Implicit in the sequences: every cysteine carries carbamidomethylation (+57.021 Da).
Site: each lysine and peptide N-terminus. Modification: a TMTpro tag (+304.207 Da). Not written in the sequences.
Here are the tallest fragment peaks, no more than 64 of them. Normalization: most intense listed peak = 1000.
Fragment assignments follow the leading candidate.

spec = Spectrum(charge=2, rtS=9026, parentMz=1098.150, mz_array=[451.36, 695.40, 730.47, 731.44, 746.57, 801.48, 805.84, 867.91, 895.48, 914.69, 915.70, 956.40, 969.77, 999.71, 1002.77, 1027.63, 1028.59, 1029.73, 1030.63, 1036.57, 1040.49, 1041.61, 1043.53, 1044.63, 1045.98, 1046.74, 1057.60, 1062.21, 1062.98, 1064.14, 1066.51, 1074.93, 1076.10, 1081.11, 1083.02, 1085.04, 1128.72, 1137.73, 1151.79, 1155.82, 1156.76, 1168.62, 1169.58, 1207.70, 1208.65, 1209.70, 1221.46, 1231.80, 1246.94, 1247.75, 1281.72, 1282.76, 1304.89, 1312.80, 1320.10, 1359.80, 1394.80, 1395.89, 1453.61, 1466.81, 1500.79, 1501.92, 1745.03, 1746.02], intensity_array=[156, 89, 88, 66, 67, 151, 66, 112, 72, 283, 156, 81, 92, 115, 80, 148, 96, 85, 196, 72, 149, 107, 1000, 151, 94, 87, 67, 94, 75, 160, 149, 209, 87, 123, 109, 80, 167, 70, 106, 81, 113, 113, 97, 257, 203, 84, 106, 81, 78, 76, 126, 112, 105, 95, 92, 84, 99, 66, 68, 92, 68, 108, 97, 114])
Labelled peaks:
- y1 +K, 451.36
- y3 +ML, 695.40
- y6 +TED, 1040.49
- y7 +Q, 1168.62
- y8 +L, 1281.72
- y9 +I, 1394.80
- b4, 730.47
- b5 +A, 801.48
- b6 +I, 914.69
- b7 +L, 1027.63
- b8 +Q, 1155.82
- b11 +TED, 1500.79
- b13 +ML, 1745.03
- b8-H2O, 1137.73
- a7, 999.71
- b6 isotope, 915.70
- b7 isotope, 1028.59
- y6 isotope, 1041.61
- y7 isotope, 1169.58
- y8 isotope, 1282.76
- y9 isotope, 1395.89
- b13 isotope, 1746.02
Proposed sequence: ALLQAILQTEDMLK
Reliability: very strong
Chemical formula: C86[13C]14H173N19[15N]4O28S
Calculated mass: 2194.2892 Da
Share of listed intensity explained: 32%
Backbone bonds with an ion: 7 of 13
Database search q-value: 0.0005
Organism: Homo sapiens

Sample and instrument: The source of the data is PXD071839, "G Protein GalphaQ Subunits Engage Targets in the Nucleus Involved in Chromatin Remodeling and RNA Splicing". Origin (species): Homo sapiens. Proteins were proteolysed with trypsin. These are CID spectra acquired on Orbitrap Fusion. Fragments were measured at unit resolution, so match them within 0.5 m/z.